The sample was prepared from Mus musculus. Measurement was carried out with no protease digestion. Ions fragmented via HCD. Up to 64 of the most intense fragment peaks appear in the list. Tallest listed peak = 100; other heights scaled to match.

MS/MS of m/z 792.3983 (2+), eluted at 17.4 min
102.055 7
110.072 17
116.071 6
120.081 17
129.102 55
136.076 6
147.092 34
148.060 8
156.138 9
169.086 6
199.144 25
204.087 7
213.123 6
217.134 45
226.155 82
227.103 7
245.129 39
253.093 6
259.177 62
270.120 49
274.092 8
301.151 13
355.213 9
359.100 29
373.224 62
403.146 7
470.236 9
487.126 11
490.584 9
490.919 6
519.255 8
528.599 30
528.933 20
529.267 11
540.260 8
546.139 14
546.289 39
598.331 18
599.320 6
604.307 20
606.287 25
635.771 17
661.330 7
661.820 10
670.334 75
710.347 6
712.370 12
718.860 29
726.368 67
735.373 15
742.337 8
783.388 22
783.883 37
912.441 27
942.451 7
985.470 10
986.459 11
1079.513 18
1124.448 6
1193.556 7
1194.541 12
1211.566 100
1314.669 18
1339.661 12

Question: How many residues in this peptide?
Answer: The peptide is 14 residues long.

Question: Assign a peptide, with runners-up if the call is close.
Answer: {"FPKPEGSQDKSLHN": "near certain"}

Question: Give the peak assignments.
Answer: imm(E) (102.06), imm(H) (110.07), imm(F) (120.08), a(2) (217.13), internal-PK (226.16), internal-PE (227.10), b(2) (245.13), y(2)-NH3 (253.09), y(2) (270.12), b(3)-H2O (355.21), b(3) (373.22), y(4) (470.24), y(5) (598.33), b(5) (599.32), y(11) 2+ (606.29), y(12)-H2O 2+ (661.33), y(12)-NH3 2+ (661.82), y(12) 2+ (670.33), y(13)-NH3 2+ (710.35), y(13) 2+ (718.86), b(13) 2+ (726.37), precursor-H2O 2+ (783.39), precursor-NH3 2+ (783.88), y(9) (985.47), b(9) (986.46), y(11)-H2O (1193.56), y(11)-NH3 (1194.54), y(11) (1211.57), b(12) (1314.67), y(12) (1339.66)

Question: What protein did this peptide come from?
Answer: Secretogranin-3 (Scg3, P47867), residues 23 to 36.